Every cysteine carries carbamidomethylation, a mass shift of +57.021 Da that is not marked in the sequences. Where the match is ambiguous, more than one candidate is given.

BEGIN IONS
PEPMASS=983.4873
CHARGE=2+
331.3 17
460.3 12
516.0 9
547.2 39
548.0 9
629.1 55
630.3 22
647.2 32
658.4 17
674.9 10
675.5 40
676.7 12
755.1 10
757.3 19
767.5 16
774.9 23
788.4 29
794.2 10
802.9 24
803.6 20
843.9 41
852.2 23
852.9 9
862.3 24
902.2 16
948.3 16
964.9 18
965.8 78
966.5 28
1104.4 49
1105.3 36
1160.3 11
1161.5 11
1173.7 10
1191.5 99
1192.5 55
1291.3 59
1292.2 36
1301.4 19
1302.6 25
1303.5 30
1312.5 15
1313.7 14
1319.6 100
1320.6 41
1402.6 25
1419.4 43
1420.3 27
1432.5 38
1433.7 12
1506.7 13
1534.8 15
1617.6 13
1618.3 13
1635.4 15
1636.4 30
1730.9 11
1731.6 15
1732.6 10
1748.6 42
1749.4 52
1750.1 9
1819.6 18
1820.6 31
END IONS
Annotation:
331.3	y3
460.3	y4
516.0	b5-18
547.2	y5
629.1	b6-18
647.2	b6
675.5	y6
757.3	b7-18
767.5	y14^2
788.4	y7
802.9	y15^2
852.2	y16^2
862.3	b8
902.2	y8
1104.4	y10
1105.3	y10 13C
1160.3	b11-18
1191.5	y11
1192.5	y11 13C
1291.3	b12
1292.2	b12 13C
1301.4	y12-18
1319.6	y12
1320.6	y12 13C
1402.6	b13-17
1419.4	b13
1420.3	b13 13C
1432.5	y13
1433.7	y13 13C
1506.7	b14
1617.6	b15-18
1635.4	b15
1731.6	b16-17
1732.6	b16-17 13C
1748.6	b16
1749.4	b16 13C
1819.6	b17
Suggested sequence: DFVATLQSDSNIQSEIAK (confidence 99%)
Elemental formula: C84H136N22O32
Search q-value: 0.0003
Precursor neutral mass: 1964.960 Da
Residues the ladder does not order: D1-F2, D9-S10

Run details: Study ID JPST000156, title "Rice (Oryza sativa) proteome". The biological material was derived from Oryza sativa. Conditions of this sample: material: undifferentiated cultured cells; extract: tryptic digest; fraction: IEF fraction 1. Cleaved with trypsin. MS used: LTQ Orbitrap. Expect fragment mass errors of up to 0.5 m/z.